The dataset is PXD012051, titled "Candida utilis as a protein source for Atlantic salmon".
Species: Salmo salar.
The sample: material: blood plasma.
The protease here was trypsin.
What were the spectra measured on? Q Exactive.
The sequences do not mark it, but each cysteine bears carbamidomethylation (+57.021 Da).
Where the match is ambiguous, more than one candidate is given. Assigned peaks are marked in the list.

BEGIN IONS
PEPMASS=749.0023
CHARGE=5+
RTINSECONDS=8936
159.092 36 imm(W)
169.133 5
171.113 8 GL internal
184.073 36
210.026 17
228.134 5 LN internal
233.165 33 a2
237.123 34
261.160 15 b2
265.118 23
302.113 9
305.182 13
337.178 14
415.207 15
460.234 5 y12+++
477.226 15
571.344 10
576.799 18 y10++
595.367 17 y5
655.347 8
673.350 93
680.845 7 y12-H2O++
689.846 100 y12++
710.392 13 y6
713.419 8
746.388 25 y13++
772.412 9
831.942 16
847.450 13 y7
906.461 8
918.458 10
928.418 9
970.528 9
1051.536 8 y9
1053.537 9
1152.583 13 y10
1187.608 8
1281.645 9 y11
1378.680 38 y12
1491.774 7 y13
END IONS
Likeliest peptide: LFAGLPHM[Oxidation]WLLNLGWNSLAVLPETGFHDLHGLR
Conf.: highly likely
Modified residues: oxidation on M8 | Molecular formula: C176H262N46O43S | Calculated monoisotopic mass: 3739.9450 Da | Error: +8.1 ppm | Share of listed intensity explained: 49% | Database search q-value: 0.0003 | Protein match: Insulin-like growth factor-binding protein complex acid labile subunit (LOC106607361, A0A1S3S5X3) | Protein positions: 159-191 | Species: Salmo salar | Neutral mass: 3739.975 Da | Stretches of unproven order: L1-F2, A3-V20, G25-F26, L29-R33